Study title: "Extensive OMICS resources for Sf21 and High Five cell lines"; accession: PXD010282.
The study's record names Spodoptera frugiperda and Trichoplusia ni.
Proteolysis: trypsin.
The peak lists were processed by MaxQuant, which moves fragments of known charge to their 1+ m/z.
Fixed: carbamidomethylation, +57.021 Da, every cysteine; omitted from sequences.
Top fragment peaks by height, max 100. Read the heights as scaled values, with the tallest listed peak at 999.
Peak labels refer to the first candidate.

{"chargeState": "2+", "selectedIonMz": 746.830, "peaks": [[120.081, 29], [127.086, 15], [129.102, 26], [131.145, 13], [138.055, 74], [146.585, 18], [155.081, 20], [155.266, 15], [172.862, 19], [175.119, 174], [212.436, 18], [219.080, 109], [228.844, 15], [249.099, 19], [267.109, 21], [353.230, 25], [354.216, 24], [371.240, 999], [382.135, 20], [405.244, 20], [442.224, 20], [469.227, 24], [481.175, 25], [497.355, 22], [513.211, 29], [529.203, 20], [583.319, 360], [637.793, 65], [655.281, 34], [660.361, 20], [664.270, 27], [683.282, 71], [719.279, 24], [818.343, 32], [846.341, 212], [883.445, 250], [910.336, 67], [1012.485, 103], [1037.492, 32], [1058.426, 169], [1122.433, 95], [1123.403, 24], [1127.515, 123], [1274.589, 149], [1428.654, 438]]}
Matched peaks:
mz,ion
371.240,y3
583.319,y5
883.445,y7
846.341,b7-CH4SO
175.119,y1
1058.426,b9-CH4SO
1274.589,y10
1127.515,y9
219.080,b2
1012.485,y8
683.282,b6-CH4SO
910.336,b7
637.793,y10^2
513.211,int HYPD
120.081,imm(F)
481.175,b4
353.230,y3-H2O
354.216,y3-NH3
267.109,int EH
442.224,y7^2
155.081,b2-CH4SO
382.135,int DEH
529.203,int FDEH
249.099,int EH-H2O
Suggested sequence: AM(+15.99)FDEHYPDPVR (secure)
Elemental formula: C66H93N17O21S; Monoisotopic mass: 1491.6453 Da; Cleavages seen: 7 of 11; Order not shown by the fragments: A1-M2, H6-Y7, P8-D9, P10-V11